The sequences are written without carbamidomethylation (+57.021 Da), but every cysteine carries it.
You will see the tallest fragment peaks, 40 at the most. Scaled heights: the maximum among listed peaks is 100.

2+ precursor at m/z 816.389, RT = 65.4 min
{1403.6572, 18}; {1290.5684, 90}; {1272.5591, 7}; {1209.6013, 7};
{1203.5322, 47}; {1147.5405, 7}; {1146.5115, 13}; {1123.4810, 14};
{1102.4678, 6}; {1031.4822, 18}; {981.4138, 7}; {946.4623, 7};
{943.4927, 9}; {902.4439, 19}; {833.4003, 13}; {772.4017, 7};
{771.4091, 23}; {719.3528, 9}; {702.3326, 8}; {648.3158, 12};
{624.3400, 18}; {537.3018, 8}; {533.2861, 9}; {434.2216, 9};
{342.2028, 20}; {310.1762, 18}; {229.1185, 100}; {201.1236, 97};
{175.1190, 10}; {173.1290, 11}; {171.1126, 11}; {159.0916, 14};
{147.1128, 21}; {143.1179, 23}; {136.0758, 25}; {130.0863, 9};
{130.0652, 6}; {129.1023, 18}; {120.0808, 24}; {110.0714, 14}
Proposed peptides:
  DLLSGDEMFSNIYK	99%
Chemical formula: C72H110N16O25S | Calculated mass: 1630.7549 Da | Matched intensity: 74%
Peak annotations: 120.0808 (imm F), 129.1023 (y1-H2O), 130.0863 (y1-NH3), 136.0758 (imm Y), 147.1128 (y1), 201.1236 (a2), 229.1185 (b2), 310.1762 (y2), 342.2028 (b3), 537.3018 (y4), 624.3400 (y5), 702.3326 (y12²⁺), 771.4091 (y6), 902.4439 (y7), 1031.4822 (y8), 1146.5115 (y9), 1203.5322 (y10), 1272.5591 (y11-H2O), 1290.5684 (y11), 1403.6572 (y12)

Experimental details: The sample under study is from Scophthalmus maximus. Experimental condition: material: liver lipid droplets; time: 48 hours post-injection; treatment: PBS injection (control). Digestion of the proteins employed trypsin. Acquisition: HCD on Q Exactive HF.